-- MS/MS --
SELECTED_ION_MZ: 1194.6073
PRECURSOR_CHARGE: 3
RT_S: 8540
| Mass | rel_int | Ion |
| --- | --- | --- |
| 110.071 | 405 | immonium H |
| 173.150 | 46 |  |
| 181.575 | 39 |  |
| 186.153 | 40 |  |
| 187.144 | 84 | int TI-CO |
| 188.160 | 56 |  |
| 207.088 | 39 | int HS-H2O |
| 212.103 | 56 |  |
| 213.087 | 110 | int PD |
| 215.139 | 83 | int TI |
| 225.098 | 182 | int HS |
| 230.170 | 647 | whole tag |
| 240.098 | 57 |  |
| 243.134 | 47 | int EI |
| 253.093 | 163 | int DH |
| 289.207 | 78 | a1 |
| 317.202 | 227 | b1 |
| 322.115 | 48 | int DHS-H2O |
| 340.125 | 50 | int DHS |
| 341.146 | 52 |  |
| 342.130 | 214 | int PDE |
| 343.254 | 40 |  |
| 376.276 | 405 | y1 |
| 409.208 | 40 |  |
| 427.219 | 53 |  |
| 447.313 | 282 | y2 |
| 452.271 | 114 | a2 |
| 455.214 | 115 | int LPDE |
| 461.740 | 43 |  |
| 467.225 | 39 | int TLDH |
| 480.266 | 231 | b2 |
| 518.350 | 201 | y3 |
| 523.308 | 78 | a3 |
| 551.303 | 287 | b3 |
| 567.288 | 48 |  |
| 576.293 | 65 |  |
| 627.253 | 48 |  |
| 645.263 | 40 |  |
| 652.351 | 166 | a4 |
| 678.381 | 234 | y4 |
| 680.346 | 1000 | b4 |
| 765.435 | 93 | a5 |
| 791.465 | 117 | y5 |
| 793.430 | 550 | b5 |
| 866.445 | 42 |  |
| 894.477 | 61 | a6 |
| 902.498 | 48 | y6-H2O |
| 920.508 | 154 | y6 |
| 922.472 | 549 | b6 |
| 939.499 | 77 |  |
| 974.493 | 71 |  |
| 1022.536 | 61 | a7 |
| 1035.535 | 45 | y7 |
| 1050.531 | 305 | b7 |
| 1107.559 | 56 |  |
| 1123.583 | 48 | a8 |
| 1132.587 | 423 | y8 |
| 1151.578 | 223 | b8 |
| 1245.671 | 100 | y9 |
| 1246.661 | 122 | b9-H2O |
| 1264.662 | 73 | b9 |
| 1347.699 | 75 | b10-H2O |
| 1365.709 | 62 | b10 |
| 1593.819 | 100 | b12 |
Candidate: [TMT6plex]-SYAEIEQTITLDHSEGFSVLPDELC[Carbamidomethyl]AAK[TMT6plex] [99%]
Modifications: a TMT 6/10/11-plex tag on the N-terminus, carbamidomethylation on C25 and a TMT 6/10/11-plex tag on K28 | Monoisotopic mass: 3580.8013 Da | Bonds covered: 20 of 27 | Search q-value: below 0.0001 | Organism: Mus musculus

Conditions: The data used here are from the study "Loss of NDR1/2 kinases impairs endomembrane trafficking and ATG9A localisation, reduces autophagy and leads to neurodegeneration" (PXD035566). The sample analysed here came from Mus musculus. Protein digestion was performed with trypsin. The peptide ions were fragmented by HCD; the mass spectrometer was Orbitrap Eclipse.